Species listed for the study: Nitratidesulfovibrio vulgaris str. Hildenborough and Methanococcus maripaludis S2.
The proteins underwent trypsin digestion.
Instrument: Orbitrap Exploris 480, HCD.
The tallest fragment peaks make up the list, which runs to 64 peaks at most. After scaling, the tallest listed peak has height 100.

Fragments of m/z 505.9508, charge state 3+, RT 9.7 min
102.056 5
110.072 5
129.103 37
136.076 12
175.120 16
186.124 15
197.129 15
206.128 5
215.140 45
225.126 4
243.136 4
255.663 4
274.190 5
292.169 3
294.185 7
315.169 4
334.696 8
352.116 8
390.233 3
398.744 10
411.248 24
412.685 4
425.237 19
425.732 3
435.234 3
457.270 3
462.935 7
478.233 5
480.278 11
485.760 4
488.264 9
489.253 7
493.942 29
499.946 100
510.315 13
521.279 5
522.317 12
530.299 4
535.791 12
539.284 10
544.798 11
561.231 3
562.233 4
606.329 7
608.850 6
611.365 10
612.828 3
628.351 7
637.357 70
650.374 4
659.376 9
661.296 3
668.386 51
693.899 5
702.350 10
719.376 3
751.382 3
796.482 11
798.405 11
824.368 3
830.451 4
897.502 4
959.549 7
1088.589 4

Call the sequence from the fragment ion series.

Precursor m/z = 505.9508, charge = 3+, neutral mass = 1514.831 Da.

The y ions, taken from the C-terminus, build up from water plus a proton (19.018):
y1 175.120: +156.102 = R
y2 274.190: +99.070 = V
y3 411.248: +137.058 = H
y4 510.315: +99.067 = V
y5 611.365: +101.050 = T
y6 668.386: +57.021 = G
y7 796.482: +128.096 = K
y8 959.549: +163.067 = Y
y9 1088.589: +129.040 = E
Between the last y ion and the whole peptide (MH+): 427.25 = an unassigned stretch

So far the sequence reads (427.25 Da)EYKGTVHVR, with masses in place of the unread parts.

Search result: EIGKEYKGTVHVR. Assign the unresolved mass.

EIGK weighs 427.243, for the gap of 427.25.
Calculated mass 1514.821 Da; observed 1514.831 Da.

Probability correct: 99%
Assigned peaks:
a1	102.056
H immonium	110.072
Y immonium	136.076
y1	175.120
GK internal	186.124
y3 2+	206.128
a2	215.140
b2-H2O	225.126
b2	243.136
y4 2+	255.663
y2	274.190
YK internal	292.169
GKE internal	315.169
y6 2+	334.696
y7-NH3 2+	390.233
y7 2+	398.744
y3	411.248
y11 3+	425.237
y12 3+	462.935
GKEY internal	478.233
y8 2+	480.278
p-H2O 3+	499.946
y4	510.315
y9-H2O 2+	535.791
b5-H2O	539.284
y9 2+	544.798
y10 2+	608.850
y5	611.365
b11-H2O 2+	612.828
y11-H2O 2+	628.351
y11 2+	637.357
y6-H2O	650.374
y6	668.386
y12 2+	693.899
b6-H2O	702.350
y7	796.482
b7-H2O	830.451
y8	959.549
y9	1088.589